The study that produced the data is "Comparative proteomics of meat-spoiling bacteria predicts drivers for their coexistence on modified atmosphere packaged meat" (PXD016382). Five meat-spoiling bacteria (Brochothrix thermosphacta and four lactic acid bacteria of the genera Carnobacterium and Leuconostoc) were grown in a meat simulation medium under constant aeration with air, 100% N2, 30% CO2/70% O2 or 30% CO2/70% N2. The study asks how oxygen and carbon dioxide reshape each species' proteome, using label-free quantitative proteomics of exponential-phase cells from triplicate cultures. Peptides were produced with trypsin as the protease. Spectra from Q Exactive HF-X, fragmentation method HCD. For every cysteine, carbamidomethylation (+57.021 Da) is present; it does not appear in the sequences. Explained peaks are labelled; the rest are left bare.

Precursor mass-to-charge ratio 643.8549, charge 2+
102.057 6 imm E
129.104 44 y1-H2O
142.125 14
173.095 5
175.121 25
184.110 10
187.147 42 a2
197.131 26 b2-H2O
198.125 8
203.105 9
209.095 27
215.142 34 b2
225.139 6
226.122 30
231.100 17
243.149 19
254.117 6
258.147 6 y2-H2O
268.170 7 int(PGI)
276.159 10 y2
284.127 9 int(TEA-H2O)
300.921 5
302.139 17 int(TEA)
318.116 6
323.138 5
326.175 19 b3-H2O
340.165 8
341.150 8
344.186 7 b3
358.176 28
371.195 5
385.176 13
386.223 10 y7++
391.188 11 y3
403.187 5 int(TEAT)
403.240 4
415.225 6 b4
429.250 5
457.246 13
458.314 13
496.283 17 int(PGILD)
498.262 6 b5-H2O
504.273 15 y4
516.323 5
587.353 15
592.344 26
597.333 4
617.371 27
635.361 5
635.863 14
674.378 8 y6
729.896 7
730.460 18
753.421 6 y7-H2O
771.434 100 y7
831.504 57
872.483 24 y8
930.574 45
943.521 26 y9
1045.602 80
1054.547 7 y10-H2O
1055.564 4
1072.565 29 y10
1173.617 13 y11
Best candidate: ITEATPGILDEK (prob. 0.99)
Formula: C56H95N13O21 | Mass error: +14.5 ppm | Explained intensity: 46% | Bonds covered: 9 of 11 | Protein match: Dihydrofolate reductase (CKN69_10295, A0A2R8A0C8) | Taxon: Carnobacterium divergens | Residues whose order the peaks leave open: G7-I8, E11-K12
Probably co-isolated: NKDVTITLIDR/2 at m/z 644.38, with 175.121 (y1), 243.149 (b2), 358.176 (b3), 457.246 (b4), 516.323 (y4), 617.371 (y5), 730.460 (y6), 831.504 (y7), 930.574 (y8), 1045.602 (y9)